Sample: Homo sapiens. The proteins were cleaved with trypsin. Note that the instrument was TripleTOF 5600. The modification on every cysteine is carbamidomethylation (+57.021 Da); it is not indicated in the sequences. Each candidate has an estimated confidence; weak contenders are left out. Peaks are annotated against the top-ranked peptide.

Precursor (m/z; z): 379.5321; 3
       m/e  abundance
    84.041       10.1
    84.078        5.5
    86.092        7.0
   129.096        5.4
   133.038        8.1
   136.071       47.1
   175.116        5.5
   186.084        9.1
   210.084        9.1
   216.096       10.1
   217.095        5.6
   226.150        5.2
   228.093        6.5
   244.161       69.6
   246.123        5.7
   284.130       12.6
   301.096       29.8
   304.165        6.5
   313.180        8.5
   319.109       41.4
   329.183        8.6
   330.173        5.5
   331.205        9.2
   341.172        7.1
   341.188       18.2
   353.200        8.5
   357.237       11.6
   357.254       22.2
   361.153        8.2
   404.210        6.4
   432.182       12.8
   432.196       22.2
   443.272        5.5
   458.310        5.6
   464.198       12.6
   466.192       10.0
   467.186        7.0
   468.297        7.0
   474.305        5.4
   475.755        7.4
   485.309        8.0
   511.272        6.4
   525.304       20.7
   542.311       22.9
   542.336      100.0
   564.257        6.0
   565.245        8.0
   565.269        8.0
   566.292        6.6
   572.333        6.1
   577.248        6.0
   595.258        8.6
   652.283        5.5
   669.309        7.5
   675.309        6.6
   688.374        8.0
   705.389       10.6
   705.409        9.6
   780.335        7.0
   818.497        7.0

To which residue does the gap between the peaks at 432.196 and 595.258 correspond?
It works out to 163.062, which fits tyrosine (Y) (residue mass 163.063).

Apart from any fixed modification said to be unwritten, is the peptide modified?
No, nothing to report.

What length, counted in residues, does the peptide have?
Number of residues: 10.

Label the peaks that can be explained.
- y2 +PK, 244.161
- y3 +L, 357.254
- y4 +Q, 485.309
- y5 +G, 542.336
- y6 +Y, 705.389
- y6^2, 353.200
- y7 +L, 818.497
- b3 +ASC, 319.109
- b4 +L, 432.196
- b5 +Y, 595.258
- b6 +G, 652.283
- b7 +Q, 780.335
- y5-NH3, 525.304
- y6-NH3, 688.374
- b3-H2O, 301.096
- b5-H2O, 577.248

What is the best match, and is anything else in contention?
- ASCLYGQLPK: 0.99

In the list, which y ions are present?
y2, y3, y4, y5, y6 and y7.

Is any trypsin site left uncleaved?
Missed cleavages: none.

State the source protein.
Glutathione S-transferase P (GSTP1, P09211), residues 46 to 55.

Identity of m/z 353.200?
m/z 353.200, ion y6^2, the last 6 residues (YGQLPK), charge 2+.